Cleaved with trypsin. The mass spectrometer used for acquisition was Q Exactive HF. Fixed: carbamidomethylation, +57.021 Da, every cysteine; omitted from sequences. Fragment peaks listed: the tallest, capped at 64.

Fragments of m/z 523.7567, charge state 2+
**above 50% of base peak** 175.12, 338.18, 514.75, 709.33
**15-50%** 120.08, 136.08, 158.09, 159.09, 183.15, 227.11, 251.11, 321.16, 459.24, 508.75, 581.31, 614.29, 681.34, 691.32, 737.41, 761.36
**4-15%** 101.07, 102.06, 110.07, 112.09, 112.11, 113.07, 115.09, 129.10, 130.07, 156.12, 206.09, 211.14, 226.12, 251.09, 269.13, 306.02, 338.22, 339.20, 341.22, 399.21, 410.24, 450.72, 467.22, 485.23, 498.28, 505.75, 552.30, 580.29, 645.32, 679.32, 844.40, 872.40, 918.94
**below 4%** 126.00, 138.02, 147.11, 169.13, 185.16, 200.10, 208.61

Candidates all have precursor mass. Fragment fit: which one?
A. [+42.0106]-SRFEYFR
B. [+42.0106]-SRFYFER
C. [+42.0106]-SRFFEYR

[+42.0106]-SRFFEYR, choice C.

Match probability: 0.90
Peak labels:
* 102.06 = a1
* 112.09 = Imm-R-NH3
* 120.08 = Imm-F
* 136.08 = Imm-Y
* 158.09 = y1-NH3
* 175.12 = y1
* 269.13 = b2-NH3
* 321.16 = y2-NH3
* 338.18 = y2
* 450.72 = y6-NH3^2
* 459.24 = y6^2
* 467.22 = y3
* 514.75 = p-H2O^2
* 552.30 = a4
* 580.29 = b4
* 614.29 = y4
* 691.32 = b5-H2O
* 709.33 = b5
* 761.36 = y5
* 844.40 = a6
* 872.40 = b6